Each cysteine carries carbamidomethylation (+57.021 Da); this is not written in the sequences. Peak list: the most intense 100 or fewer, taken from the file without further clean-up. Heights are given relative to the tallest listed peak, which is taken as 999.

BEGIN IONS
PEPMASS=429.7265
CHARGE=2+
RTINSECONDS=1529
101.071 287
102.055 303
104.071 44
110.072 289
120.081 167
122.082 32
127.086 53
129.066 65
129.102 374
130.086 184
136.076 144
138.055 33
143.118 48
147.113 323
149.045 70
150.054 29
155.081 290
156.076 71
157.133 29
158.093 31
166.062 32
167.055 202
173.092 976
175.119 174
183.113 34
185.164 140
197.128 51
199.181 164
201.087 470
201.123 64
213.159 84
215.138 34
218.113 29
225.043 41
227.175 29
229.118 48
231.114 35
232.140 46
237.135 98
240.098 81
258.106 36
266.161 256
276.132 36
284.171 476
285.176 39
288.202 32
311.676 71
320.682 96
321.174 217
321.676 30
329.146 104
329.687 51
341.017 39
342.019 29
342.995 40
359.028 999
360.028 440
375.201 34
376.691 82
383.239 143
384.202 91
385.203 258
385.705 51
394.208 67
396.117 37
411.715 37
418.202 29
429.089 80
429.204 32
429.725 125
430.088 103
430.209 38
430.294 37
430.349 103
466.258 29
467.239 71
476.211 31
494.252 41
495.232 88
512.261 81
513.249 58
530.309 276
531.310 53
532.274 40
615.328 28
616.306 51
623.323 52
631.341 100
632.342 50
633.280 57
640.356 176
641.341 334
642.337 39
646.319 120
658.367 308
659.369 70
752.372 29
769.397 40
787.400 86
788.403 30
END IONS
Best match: AEQFVHK
Probability correct: 99%
Mods: none
Mass error: -1.3 ppm
Matched intensity: 54%
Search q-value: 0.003
Measured neutral mass: 857.438 Da
Cleavage: one end was not made by the enzyme
Fragment ions:
- 173.092: a2+
- 284.171: y2+
- 201.087: b2+
- 129.102: y1-H2O+
- 641.341: y5-NH3+
- 147.113: y1+
- 658.367: y5+
- 102.055: immonium E
- 110.072: immonium H
- 101.071: immonium Q
- 530.309: y4+
- 385.203: y6-H2O++
- 266.161: y2-H2O+
- 321.174: y5-NH3++
- 130.086: y1-NH3+
- 120.081: immonium F
- 383.239: y3+
- 429.725: prec++
- 329.146: b3+
- 237.135: internal-VH
- 384.202: internal-FVH
- 512.261: internal-QFVH
- 659.369: y5+ isotope
- 394.208: y6++
- 531.310: y4+ isotope
- 329.687: y5++
- 385.705: y6-H2O++ isotope
- 769.397: y6-H2O+
- 285.176: y2+ isotope
- 276.132: internal-QF
- 375.201: internal-QFV
- 476.211: b4+
- 321.676: y5-NH3++ isotope

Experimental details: Taxonomy: Marchantia polymorpha. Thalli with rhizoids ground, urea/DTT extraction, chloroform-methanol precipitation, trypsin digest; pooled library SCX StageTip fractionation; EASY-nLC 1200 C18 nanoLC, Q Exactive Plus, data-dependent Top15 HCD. Sample details: run type: fraction series; material: thallus with rhizoids; pooled conditions: Tak-1, Tak-2, Mpfer-1, Mpmri-1; extract: strong cation exchange fractionation; fraction: SCX fraction 6. Protease for the digest: trypsin. Acquired on Q Exactive Plus with HCD.